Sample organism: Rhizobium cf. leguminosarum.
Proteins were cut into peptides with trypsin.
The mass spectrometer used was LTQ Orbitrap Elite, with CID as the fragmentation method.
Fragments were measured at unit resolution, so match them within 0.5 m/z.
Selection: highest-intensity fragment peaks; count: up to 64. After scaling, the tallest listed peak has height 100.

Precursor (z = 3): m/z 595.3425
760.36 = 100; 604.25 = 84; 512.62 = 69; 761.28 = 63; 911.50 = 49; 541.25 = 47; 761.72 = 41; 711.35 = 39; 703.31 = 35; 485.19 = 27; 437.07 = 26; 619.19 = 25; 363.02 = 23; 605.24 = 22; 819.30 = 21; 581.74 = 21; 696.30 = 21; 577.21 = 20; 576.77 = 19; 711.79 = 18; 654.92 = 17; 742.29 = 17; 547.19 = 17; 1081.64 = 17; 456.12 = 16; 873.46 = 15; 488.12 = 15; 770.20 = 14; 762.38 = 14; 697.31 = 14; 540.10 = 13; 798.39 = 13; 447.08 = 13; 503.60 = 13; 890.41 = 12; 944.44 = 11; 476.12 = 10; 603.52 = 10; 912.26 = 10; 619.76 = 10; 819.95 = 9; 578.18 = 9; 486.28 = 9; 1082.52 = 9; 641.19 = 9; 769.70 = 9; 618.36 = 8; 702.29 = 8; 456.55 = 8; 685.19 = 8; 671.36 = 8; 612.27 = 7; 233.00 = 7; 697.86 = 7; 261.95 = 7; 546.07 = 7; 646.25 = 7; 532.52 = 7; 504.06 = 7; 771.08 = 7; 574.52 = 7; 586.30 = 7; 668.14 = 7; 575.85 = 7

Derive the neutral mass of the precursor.
1783.006 Da, calculated as (m/z − 1.00728) × 3.

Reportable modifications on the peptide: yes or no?
No reportable modification.

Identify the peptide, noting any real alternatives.
KGVSLPDTLLGVGALTDK 99%

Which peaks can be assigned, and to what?
261.95 -> y2; 363.02 -> y3; 476.12 -> y4; 547.19 -> y5; 604.25 -> y6; 703.31 -> y7; 760.36 -> y8; 873.46 -> y9; 485.19 -> b5; 798.39 -> b8; 911.50 -> b9; 456.12 -> b9^2+; 512.62 -> b10^2+; 1081.64 -> b11; 541.25 -> b11^2+; 619.19 -> b13^2+; 654.92 -> b14^2+; 711.35 -> b15^2+; 761.72 -> b16^2+; 586.30 -> y6-H2O; 742.29 -> y8-H2O; 697.86 -> y14-H2O^2+; 581.74 -> b12-H2O^2+; 819.30 -> b17^2+ or y17-H2O^2+; 486.28 -> b5 iso1; 605.24 -> y6 iso1; 761.28 -> y8 iso1; 1082.52 -> b11 iso1

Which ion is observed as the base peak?
That peak, m/z 760.36, is y8: the last 8 residues (GVGALTDK), charge 1+.